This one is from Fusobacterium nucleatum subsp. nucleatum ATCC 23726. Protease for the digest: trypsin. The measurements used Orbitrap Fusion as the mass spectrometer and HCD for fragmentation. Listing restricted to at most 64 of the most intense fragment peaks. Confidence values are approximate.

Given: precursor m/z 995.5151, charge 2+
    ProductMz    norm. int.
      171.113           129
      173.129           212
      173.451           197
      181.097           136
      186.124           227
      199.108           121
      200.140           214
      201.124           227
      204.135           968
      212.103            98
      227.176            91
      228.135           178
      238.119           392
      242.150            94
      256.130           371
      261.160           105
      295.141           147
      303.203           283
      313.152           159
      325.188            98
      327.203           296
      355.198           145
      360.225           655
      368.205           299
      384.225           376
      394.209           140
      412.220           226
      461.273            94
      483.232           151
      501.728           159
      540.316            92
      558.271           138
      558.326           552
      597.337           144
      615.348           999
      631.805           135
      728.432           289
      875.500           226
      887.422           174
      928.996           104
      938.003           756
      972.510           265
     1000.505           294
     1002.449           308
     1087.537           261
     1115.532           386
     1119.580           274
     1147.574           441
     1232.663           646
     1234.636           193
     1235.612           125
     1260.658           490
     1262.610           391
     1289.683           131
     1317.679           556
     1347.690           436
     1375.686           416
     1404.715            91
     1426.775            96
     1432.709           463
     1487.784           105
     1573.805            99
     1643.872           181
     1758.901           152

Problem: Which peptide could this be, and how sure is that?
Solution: DPNRPMGSFIFLGPTGVGK (high)

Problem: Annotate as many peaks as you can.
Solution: int. LG (171.113); int. PT-18 (181.097); y2-18 (186.124); int. PT (199.108); y2 (204.135); int. PN (212.103); int. GPT-18 (238.119); int. GPT (256.130); int. FI (261.160); y3 (303.203); int. GPTG (313.152); int. PTGV (355.198); y4 (360.225); int. PNR (368.205); int. PTGVG (412.220); y5 (461.273); b4 (483.232); b9(2+) (501.728); y6-18 (540.316); b10(2+) (558.271); y6 (558.326); y7-18 (597.337); y7 (615.348); b11(2+) (631.805); y8 (728.432); y9 (875.500); y18-18(2+) (928.996); y18(2+) (938.003); b9 (1002.449); a10 (1087.537); b10 (1115.532); b11 (1262.610); a12 (1347.690); b12 (1375.686); a13 (1404.715); b13 (1432.709)

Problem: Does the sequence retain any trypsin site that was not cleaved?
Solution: None present.

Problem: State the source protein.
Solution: Chaperone protein ClpB (clpB, Q8RHQ8), residues 594 to 612.

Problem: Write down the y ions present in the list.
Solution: y2, y3, y4, y5, y6, y7, y8, y9 and y18.